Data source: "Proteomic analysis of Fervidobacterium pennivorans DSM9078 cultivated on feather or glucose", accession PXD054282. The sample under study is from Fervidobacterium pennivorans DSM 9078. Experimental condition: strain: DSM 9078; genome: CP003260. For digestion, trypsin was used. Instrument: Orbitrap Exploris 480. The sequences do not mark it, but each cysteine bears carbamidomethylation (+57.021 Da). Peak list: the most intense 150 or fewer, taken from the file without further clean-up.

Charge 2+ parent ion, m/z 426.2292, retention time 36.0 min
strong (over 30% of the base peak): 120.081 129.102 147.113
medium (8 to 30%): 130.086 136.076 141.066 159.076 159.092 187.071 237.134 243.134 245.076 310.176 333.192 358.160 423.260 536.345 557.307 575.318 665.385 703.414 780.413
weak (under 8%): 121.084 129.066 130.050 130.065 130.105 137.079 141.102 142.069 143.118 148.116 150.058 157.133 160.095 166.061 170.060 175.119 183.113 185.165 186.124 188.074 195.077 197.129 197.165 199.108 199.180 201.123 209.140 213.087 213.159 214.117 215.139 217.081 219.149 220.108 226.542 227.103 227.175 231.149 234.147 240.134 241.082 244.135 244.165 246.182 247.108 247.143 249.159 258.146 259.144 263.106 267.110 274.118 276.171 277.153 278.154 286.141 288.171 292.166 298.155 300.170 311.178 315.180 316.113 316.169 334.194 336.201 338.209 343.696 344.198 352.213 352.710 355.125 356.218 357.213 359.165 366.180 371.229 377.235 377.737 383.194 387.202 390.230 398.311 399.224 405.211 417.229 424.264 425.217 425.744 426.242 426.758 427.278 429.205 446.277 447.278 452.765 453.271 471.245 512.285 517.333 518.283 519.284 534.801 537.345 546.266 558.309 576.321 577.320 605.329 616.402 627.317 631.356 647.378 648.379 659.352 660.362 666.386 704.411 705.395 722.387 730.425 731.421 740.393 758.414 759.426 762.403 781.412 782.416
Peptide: ADELLYK (confident)
Mods: none; Calculated mass: 850.4436 Da; Precursor error: +0.2 ppm; Protein match: PAS domain S-box/diguanylate cyclase (GGDEF) domain-containing protein (Ferpe_1131, H9UCI9); Location: 501-507; Order not shown by the fragments: none
Peak annotations: 129.102 = y1-H2O; 130.086 = y1-NH3; 136.076 = Y immonium; 137.079 = Y immonium isotope; 147.113 = y1; 148.116 = y1 isotope; 159.076 = a2; 187.071 = b2; 188.074 = b2 isotope; 292.166 = y2-H2O; 310.176 = y2; 311.178 = y2 isotope; 316.113 = b3; 338.209 = internal ELL-H2O; 356.218 = internal ELL; 358.160 = internal DEL; 359.165 = internal DEL isotope; 423.260 = y3; 424.264 = y3 isotope; 471.245 = internal DELL; 519.284 = internal ELLY; 536.345 = y4; 537.345 = y4 isotope; 647.378 = y5-H2O; 648.379 = y5-H2O isotope; 665.385 = y5; 666.386 = y5 isotope; 762.403 = y6-H2O; 780.413 = y6; 781.412 = y6 isotope; 782.416 = y6 2nd isotope